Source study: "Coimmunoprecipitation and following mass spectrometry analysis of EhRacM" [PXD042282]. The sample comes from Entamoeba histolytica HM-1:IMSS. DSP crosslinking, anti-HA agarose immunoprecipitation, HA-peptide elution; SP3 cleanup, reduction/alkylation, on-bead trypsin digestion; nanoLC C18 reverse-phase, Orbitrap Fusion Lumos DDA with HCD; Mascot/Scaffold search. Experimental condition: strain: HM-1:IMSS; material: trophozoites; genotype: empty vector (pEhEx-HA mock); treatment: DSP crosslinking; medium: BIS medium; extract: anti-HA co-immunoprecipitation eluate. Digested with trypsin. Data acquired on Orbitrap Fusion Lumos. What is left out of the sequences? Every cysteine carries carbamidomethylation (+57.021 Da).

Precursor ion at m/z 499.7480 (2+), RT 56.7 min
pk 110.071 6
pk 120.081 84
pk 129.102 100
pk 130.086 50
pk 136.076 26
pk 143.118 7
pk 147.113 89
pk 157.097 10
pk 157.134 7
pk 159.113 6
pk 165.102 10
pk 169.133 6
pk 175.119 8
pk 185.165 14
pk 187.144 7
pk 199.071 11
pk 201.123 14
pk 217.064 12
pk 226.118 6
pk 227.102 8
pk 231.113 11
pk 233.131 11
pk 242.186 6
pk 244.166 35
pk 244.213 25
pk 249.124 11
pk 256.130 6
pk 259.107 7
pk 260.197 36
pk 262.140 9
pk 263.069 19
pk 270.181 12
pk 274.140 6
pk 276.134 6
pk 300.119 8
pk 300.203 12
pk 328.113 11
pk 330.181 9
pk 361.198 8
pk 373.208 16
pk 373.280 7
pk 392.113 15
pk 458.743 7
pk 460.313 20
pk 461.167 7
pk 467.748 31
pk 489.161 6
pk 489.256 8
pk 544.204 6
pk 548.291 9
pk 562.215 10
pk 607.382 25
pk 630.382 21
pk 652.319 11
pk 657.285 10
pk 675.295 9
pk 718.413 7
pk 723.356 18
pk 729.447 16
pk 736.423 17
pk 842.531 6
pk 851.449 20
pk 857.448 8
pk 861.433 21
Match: M[Oxidation]DEFSIIK
Estimated probability: 99%
Next best: nothing close
Formula: C44H71N9O15S
Share of listed intensity explained: 54%
Bond coverage: 7 of 7
Species: Entamoeba histolytica
Precursor neutral mass: 997.481 Da
Order not fixed by the main ion series: none
Fragment annotation: 120.081 is immonium F, 129.102 is y1-H2O, 130.086 is y1-NH3, 147.113 is y1, 199.071 is b2-CH4SO, 242.186 is y2-H2O, 260.197 is y2, 263.069 is b2, 328.113 is b3-CH4SO, 373.280 is y3, 392.113 is b3, 460.313 is y4, 467.748 is prec-CH4SO²⁺, 562.215 is b5-CH4SO, 607.382 is y5, 675.295 is b6-CH4SO, 718.413 is y6-H2O, 736.423 is y6, 851.449 is y7
Likely interfering peptide: GVIVSSVIPK (2+), giving 157.097 is b2, 244.166 is y2, 270.181 is b3, 630.382 is y6, 729.447 is y7, 842.531 is y8